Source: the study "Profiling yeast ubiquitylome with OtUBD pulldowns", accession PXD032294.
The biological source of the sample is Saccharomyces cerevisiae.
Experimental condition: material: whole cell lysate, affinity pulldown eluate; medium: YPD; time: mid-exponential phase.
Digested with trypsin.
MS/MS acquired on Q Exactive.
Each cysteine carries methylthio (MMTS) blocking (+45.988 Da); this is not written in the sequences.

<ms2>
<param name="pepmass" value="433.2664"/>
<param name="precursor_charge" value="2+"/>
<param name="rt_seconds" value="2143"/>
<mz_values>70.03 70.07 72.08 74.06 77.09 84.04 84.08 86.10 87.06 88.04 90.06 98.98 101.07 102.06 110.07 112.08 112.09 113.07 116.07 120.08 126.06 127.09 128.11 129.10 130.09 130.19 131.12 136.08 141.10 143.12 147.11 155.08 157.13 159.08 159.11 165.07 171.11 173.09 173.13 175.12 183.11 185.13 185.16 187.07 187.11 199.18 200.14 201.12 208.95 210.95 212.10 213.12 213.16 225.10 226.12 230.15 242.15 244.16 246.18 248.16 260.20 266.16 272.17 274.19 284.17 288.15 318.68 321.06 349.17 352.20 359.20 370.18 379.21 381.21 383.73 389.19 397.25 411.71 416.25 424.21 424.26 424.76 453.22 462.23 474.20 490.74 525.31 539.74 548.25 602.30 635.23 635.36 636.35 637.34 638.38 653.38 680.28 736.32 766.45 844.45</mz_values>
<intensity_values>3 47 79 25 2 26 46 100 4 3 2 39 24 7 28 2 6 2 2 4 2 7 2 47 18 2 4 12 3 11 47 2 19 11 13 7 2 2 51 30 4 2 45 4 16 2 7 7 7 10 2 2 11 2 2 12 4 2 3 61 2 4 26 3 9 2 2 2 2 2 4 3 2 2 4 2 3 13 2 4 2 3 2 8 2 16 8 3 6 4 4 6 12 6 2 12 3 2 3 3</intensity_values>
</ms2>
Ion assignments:
72.08  imm V
84.04  imm Q-NH3
84.08  imm K-NH3
86.10  imm L/I
101.07  imm Q
110.07  imm H
129.10  y1-H2O
130.09  y1-NH3
147.11  y1
185.16  a2
213.16  b2
266.16  y2-H2O
284.17  y2
318.68  y5-NH3²⁺
379.21  QLH internal
383.73  y6²⁺
397.25  y3
424.26  precursor-H2O²⁺
424.76  precursor-NH3²⁺
525.31  y4
636.35  y5-NH3
653.38  y5
766.45  y6
Proposed sequence: VLQQLHK
ID confidence: confident
Modifications: none; Cleavages seen: 6 of 6; Source protein: Phosphoribosylglycinamide formyltransferase (ADE8, P04161); Residues: 208-214; Taxon: Saccharomyces cerevisiae; Stretches of unproven order: none